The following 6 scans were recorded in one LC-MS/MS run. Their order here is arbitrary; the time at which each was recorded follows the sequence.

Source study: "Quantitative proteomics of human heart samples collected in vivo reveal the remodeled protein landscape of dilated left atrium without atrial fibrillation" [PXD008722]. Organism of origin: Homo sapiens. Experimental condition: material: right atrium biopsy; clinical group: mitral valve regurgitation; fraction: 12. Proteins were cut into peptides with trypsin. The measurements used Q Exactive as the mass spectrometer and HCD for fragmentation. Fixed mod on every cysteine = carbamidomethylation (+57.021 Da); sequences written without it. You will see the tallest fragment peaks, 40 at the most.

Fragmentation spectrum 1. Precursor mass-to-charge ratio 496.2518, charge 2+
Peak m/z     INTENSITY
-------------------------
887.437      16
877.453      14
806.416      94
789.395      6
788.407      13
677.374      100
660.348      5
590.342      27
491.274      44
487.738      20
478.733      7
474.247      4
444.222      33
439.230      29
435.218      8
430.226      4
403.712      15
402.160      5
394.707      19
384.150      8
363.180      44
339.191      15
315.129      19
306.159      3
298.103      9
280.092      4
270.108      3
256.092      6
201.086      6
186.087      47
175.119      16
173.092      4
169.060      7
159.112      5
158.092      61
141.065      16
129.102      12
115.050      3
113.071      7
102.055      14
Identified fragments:
175.12: y1 +R
306.16: y2 +M
363.18: y3 +G
491.27: y4 +K
590.34: y5 +V
677.37: y6 +S
339.19: y6++
806.42: y7 +E
403.71: y7++
877.45: y8 +A
439.23: y8++
186.09: b2 +NA
315.13: b3 +E
402.16: b4 +S
474.25: y4-NH3
660.35: y6-NH3
788.41: y7-H2O
789.40: y7-NH3
394.71: y7-H2O++
430.23: y8-H2O++
169.06: b2-NH3
298.10: b3-NH3
384.15: b4-H2O
158.09: a2
487.74: parent-NH3++
173.09: internal AE-CO
201.09: internal AE
102.06: E immonium
Potential peptides:
- NAESVKGMR (99%)
RT (min): 8.4

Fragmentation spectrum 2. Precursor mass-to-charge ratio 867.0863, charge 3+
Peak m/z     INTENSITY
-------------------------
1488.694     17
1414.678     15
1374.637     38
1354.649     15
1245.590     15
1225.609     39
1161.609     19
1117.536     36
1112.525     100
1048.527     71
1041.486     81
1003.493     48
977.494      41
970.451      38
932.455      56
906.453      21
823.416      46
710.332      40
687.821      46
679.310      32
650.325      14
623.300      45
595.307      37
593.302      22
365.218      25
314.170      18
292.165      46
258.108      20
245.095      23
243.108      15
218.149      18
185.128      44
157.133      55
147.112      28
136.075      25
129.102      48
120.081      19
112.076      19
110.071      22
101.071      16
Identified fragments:
147.11: y1 +K
218.15: y2 +A
365.22: y3 +F
595.31: y5 +TE
710.33: y6 +D
823.42: y7 +I
970.45: y8 +M(+15.99)
1041.49: y9 +A
1112.53: y10 +A
1225.61: y11 +I
1354.65: y12 +E
185.13: b2 +AL
314.17: b3 +E
593.30: b6 +AAH
650.33: b7 +G
932.46: b10 +PGQ
1003.49: b11 +A
1117.54: b12 +N
1245.59: b13 +Q
623.30: b13++
1374.64: b14 +E
687.82: b14++
129.10: y1-H2O
906.45: y8-CH4SO
977.49: y9-CH4SO
1048.53: y10-CH4SO
1161.61: y11-CH4SO
679.31: b14-NH3++
157.13: a2
243.11: internal NQ
258.11: internal QE
101.07: Q immonium
110.07: H immonium
120.08: F immonium
Potential peptides:
- ALEAAHGPGQANQEIAAM(+15.99)IDTEFAK (99%)
RT (min): 48.1

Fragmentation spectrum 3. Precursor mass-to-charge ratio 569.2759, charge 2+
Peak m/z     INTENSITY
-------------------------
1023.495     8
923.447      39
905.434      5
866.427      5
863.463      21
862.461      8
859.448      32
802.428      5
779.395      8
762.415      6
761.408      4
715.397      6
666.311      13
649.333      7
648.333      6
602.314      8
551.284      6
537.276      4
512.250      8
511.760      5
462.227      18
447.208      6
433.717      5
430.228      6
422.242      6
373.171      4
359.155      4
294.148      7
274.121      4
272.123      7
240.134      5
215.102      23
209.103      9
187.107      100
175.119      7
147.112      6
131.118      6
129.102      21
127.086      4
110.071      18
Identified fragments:
147.11: y1 +K
294.15: y2 +M(+15.99)
422.24: y3 +K
551.28: y4 +E
666.31: y5 +D
779.40: y6 +L
866.43: y7 +S
433.72: y7++
923.45: y8 +G
462.23: y8++
511.76: y9++ +V
215.10: b2 +DV
272.12: b3 +G
359.16: b4 +S
129.10: y1-H2O
602.31: y5-CH4SO
715.40: y6-CH4SO
802.43: y7-CH4SO
859.45: y8-CH4SO
905.43: y8-H2O
430.23: y8-CH4SO++
187.11: a2
537.28: parent-CH4SO++
373.17: internal DEK
Potential peptides:
- DVGSLDEKM(+15.99)K (99%)
RT (min): 11.7

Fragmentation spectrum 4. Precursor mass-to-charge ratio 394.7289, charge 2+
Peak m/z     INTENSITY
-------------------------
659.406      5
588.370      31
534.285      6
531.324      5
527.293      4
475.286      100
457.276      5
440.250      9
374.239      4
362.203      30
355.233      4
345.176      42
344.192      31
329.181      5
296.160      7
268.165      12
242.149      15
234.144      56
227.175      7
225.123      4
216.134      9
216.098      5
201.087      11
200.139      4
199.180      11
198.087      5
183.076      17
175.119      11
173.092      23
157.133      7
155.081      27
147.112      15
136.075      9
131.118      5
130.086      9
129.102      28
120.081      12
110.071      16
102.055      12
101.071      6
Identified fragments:
147.11: y1 +K
234.14: y2 +S
362.20: y3 +Q
475.29: y4 +L
588.37: y5 +I
659.41: y6 +A
201.09: b2 +EA
129.10: y1-H2O
130.09: y1-NH3
216.13: y2-H2O
344.19: y3-H2O
345.18: y3-NH3
457.28: y4-H2O
183.08: b2-H2O
296.16: b3-H2O
102.06: a1
173.09: a2
198.09: internal QS-H2O
199.18: internal IL-CO
216.10: internal QS
227.18: internal IL
242.15: internal LQ
329.18: internal LQS
355.23: internal ILQ
101.07: Q immonium
Potential peptides:
- EAILQSK (99%)
RT (min): 13.7

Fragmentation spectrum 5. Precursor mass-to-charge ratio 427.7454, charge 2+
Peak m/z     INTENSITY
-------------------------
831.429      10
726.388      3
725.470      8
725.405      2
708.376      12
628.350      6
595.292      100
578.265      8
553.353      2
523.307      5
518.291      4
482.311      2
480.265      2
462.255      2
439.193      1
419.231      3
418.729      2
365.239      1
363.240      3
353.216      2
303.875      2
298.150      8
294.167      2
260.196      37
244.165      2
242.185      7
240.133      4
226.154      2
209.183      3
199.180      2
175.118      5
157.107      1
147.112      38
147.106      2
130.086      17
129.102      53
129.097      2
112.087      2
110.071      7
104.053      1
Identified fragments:
147.11: y1 +K
260.20: y2 +L
462.26: y4 +SD
294.17: b2 +RH
480.27: b4 +VS
595.29: b5 +D
298.15: b5++
708.38: b6 +L
129.10: y1-H2O
130.09: y1-NH3
242.19: y2-H2O
578.27: b5-NH3
365.24: a3
419.23: parent-NH3++
439.19: internal HVSD
110.07: H immonium
112.09: R-NH3 immonium
Potential peptides:
- RHVSDLK (99%)
RT (min): 4.0

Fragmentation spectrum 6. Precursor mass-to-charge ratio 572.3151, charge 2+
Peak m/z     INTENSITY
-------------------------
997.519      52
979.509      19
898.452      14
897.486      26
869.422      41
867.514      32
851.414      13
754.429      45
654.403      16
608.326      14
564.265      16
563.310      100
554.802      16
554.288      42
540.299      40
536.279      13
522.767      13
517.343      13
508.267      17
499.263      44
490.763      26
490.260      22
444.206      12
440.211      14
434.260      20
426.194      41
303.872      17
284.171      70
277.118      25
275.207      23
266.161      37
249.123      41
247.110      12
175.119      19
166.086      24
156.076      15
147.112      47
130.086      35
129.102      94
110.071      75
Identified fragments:
147.11: y1 +K
275.21: y2 +K
754.43: y6
867.51: y7 +L
434.26: y7++
277.12: b2 +EF
869.42: b7
997.52: b8 +K
499.26: b8++
129.10: y1-H2O
130.09: y1-NH3
851.41: b7-H2O
979.51: b8-H2O
490.26: b8-H2O++
249.12: a2
563.31: parent-H2O++
110.07: H immonium
490.76: b8-H2O++ M+1
Potential peptides:
- EFLHRGEKK (90%)
RT (min): 6.2